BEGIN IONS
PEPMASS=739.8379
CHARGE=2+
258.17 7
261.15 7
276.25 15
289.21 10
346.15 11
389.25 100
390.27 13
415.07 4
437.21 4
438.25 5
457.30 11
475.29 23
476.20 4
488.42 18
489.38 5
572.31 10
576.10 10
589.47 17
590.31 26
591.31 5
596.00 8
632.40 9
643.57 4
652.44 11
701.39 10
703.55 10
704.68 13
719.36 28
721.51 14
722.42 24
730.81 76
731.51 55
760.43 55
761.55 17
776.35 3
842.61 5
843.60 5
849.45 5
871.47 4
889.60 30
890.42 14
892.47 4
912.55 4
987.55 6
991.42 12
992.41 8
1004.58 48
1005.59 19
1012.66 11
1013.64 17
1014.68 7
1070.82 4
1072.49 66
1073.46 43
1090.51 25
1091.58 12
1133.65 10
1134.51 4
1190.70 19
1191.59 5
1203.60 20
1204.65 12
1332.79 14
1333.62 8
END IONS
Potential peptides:
#1 (fo)-M(ox)LGEDEGNTVLEK | 0.90
Modified residues: formylation on the N-terminus and oxidation on M1 | Elemental formula: C60H99N15O26S | Monoisotopic mass: 1477.6606 Da | Precursor mass error: +0.4 ppm | Explained intensity: 82% | Backbone bonds with an ion: 12 of 12 | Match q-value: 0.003 | Protein's organism: Saccharomyces cerevisiae | Order not fixed by the main ion series: none
Peaks accounted for: {"y2 +EK": 276.25, "y3 +L": 389.25, "y4 +V": 488.42, "y5 +T": 589.47, "y6 +N": 703.55, "y7 +G": 760.43, "y8 +E": 889.60, "y9 +D": 1004.58, "y10 +E": 1133.65, "y11 +G": 1190.70, "y11^2+": 596.00, "y12^2+ +L": 652.44, "b2 +(fo)-M(ox)L": 289.21, "b3 +G": 346.15, "b4 +E": 475.29, "b5 +D": 590.31, "b6 +E": 719.36, "b7 +G": 776.35, "b8 +N": 890.42, "b9 +T": 991.42, "b10 +V": 1090.51, "b11 +L": 1203.60, "b12 +E": 1332.79, "y2-18": 258.17, "y8-18": 871.47, "y9-17": 987.55, "y12-18^2+": 643.57, "b4-18": 457.30, "b5-18": 572.31, "b6-18": 701.39, "b10-18": 1072.49, "a2": 261.15, "parent-18^2+": 730.81, "y3 M+1": 390.27, "b4 M+1": 476.20, "y4 M+1": 489.38, "b5 M+1": 591.31, "y7 M+1": 761.55, "b9 M+1": 992.41, "y9 M+1": 1005.59, "b10-18 M+1": 1073.46, "b10 M+1": 1091.58, "y10 M+1": 1134.51, "y11 M+1": 1191.59, "b11 M+1": 1204.65, "b12 M+1": 1333.62}

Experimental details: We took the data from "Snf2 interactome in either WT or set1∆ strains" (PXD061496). Sample origin: Saccharomyces cerevisiae. Sample details: material: Snf2-GFP affinity purification; extract: GFP nanobody pull-down, in-gel trypsin digest. Enzyme used for proteolysis: trypsin. Measured on Orbitrap Fusion. The fragment scans are low resolution (about ±0.5 m/z).